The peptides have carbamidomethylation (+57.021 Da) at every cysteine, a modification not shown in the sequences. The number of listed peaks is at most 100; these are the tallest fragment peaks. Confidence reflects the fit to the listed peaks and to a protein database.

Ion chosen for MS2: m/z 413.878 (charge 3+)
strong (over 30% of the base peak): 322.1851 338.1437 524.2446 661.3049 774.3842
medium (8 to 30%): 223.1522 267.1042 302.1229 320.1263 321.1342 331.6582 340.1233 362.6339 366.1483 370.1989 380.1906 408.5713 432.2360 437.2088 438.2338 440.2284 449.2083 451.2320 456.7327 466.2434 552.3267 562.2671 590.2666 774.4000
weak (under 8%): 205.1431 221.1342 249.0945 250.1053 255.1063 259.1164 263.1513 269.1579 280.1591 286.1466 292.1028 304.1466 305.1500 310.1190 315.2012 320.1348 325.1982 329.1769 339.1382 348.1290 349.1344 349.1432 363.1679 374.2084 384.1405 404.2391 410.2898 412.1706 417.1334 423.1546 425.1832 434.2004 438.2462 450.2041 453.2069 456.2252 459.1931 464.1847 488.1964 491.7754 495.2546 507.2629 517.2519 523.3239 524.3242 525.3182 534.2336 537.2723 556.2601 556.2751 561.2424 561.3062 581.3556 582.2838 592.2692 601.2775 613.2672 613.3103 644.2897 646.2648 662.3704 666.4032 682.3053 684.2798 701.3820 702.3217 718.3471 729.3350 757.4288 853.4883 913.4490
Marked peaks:
ion	m/z
y2 +FR	322.1851
y3 +D	437.2088
y4 +S	524.2446
y5 +H	661.3049
y6 +L	774.3842
y7 2+ +H	456.2252
y9 2+ +AE	556.2601
b3 +KAE	329.1769
b4 +H	466.2434
y5-NH3	644.2897
b4-NH3	449.2083
b5-H2O	561.3062
a4	438.2462
AEH-H2O internal	320.1348
AEH internal	338.1437
HSD internal	340.1233
EHL internal	380.1906
LHSD internal	453.2069
EHLH internal	517.2519
What it could be:
1. KAEHLHSDFR (confidence 99%)
Modifications: none | Chemical formula: C54H82N18O16 | Matched intensity: 42% | Bond coverage: 7 of 9 | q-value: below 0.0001 | Protein's organism: Caulobacter vibrioides

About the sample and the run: Sample source (organism): Caulobacter vibrioides NA1000. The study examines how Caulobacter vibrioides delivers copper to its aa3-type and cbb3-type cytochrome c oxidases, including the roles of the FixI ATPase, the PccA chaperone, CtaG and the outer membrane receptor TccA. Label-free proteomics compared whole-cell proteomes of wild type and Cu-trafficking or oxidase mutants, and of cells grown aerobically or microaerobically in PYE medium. The sample: strain: NA1000; material: whole cells. Peptides were generated by digestion with trypsin. Analysis was carried out on timsTOF Pro.